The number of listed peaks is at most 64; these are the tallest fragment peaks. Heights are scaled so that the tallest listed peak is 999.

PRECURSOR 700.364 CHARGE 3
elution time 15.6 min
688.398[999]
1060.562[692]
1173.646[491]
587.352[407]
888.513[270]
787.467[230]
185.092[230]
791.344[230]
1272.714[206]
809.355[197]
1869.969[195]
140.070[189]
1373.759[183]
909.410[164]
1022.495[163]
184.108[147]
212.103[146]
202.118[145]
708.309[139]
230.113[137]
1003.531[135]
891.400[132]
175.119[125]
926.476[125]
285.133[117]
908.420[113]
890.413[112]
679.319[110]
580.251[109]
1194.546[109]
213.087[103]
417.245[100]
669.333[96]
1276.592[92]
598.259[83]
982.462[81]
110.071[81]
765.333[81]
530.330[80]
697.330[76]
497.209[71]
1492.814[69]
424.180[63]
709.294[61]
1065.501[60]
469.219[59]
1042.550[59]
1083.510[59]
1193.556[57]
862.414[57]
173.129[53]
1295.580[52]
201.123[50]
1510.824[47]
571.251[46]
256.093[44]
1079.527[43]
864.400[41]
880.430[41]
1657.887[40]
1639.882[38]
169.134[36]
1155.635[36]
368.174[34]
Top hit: QTPDFHTVIGDTVTGLLER
P(correct): 0.99
PTMs: none
Calculated monoisotopic mass: 2098.0695 Da
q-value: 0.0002
Ions assigned:
110.071  immonium H
173.129  internal TV-CO
175.119  y1
201.123  internal TV
202.118  a2
212.103  b2-H2O
213.087  b2-NH3
230.113  b2
285.133  internal FH
417.245  y3
424.180  b4-H2O
530.330  y4
571.251  b5-H2O
587.352  y5
598.259  internal PDFHT
688.398  y6
697.330  internal PDFHTV
708.309  b6-H2O
709.294  b6-NH3
787.467  y7
809.355  b7-H2O
888.513  y8
908.420  b8-H2O
909.410  b8-NH3
926.476  y17-H2O++
1003.531  y9
1022.495  b9-NH3
1042.550  y10-H2O
1060.562  y10
1155.635  y11-H2O
1173.646  y11
1193.556  b11-H2O
1194.546  b11-NH3
1272.714  y12
1295.580  b12-NH3
1373.759  y13
1492.814  y14-H2O
1510.824  y14
1639.882  y15-H2O
1657.887  y15
1869.969  y17

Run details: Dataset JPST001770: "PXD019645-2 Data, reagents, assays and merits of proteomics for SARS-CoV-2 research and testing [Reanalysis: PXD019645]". Protein digestion was performed with trypsin. Which instrument? Orbitrap Fusion Lumos.